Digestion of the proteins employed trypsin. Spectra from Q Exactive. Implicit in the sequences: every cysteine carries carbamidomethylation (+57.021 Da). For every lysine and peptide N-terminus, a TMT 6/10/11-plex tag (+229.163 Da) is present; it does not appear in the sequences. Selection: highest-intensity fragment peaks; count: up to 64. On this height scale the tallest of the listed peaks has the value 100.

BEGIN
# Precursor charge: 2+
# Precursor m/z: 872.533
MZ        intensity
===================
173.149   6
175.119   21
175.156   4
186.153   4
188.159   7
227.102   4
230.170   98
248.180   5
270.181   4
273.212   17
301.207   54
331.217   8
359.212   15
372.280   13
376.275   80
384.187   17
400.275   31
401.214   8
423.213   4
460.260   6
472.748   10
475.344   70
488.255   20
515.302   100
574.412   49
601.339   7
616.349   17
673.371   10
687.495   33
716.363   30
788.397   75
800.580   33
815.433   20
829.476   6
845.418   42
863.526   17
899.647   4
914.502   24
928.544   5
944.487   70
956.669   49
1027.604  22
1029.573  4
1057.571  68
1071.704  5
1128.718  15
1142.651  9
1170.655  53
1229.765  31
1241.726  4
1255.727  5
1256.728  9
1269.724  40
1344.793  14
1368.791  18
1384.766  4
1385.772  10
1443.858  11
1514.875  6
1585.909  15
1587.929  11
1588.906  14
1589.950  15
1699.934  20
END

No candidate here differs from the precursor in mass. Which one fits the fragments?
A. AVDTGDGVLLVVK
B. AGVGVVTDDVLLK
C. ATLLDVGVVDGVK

A, which is AVDTGDGVLLVVK. Matched b and y fragment ions: 24 for A, 6 for B and 6 for C.

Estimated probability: 99%
What each peak is:
| m/z | ion |
|---|---|
| 376.28 | y1 |
| 475.34 | y2 |
| 574.41 | y3 |
| 687.50 | y4 |
| 800.58 | y5 |
| 899.65 | y6 |
| 956.67 | y7 |
| 1071.70 | y8 |
| 1128.72 | y9 |
| 1229.77 | y10 |
| 1344.79 | y11 |
| 1443.86 | y12 |
| 301.21 | b1 |
| 400.28 | b2 |
| 515.30 | b3 |
| 616.35 | b4 |
| 673.37 | b5 |
| 788.40 | b6 |
| 845.42 | b7 |
| 944.49 | b8 |
| 1057.57 | b9 |
| 1170.66 | b10 |
| 1269.72 | b11 |
| 1368.79 | b12 |
| 273.21 | a1 |
| 372.28 | a2 |
| 1029.57 | a9 |
| 1241.73 | a11 |
| 863.53 | precursor-18^2 |
| 270.18 | internal-GVL |
| 230.17 | cleaved tag |